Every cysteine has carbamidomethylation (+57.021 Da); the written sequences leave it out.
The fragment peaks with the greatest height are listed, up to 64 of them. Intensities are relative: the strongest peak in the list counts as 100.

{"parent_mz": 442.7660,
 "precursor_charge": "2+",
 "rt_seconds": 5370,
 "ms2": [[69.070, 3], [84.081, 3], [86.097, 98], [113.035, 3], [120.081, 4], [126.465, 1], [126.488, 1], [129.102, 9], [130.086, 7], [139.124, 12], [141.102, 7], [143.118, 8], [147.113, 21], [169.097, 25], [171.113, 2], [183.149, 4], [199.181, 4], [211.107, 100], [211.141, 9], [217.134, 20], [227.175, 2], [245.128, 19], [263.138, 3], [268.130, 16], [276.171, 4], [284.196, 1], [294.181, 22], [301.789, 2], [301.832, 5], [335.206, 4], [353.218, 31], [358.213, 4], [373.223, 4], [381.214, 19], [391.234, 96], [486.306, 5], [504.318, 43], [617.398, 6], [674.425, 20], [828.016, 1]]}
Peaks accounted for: y1 +K at 147.113, y2 +F at 294.181, y3 +P at 391.234, y4 +L at 504.318, y5 +I at 617.398, y6 +G at 674.425, b2 +LN[Ammonia-loss] at 211.107, b3 +G at 268.130, b4 +I at 381.214, y1-H2O at 129.102, y1-NH3 at 130.086, y2-H2O at 276.171, y3-H2O at 373.223, y4-H2O at 486.306, a4 at 353.218, internal-GI-CO at 143.118, internal-GI at 171.113, internal-IL-CO at 199.181, internal-PF-CO at 217.134, internal-IL at 227.175, internal-PF at 245.128, internal-GIL at 284.196, internal-LPF at 358.213, imm(K-NH3) at 84.081, imm(L/I) at 86.097, imm(F) at 120.081
Shortlist:
1. LN[Ammonia-loss]GILPFK, 75%
Precursor neutral mass: 883.517 Da

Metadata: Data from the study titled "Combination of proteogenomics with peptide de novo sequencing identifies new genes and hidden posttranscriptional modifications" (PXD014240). Species: Sordaria macrospora. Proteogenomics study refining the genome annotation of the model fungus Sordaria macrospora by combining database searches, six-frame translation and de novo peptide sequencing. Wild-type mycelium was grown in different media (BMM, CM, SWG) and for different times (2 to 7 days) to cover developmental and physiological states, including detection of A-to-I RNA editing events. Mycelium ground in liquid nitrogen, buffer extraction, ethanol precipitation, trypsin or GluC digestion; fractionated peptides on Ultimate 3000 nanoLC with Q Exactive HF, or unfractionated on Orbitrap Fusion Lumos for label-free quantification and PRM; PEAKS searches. Experimental condition: strain: R19027 (wild type); genotype: wild type; genome: PRJNA391581; material: mycelium; time: 7 days; medium: BMM liquid medium; method: trypsin digestion, pH 8. enzyme=trypsin.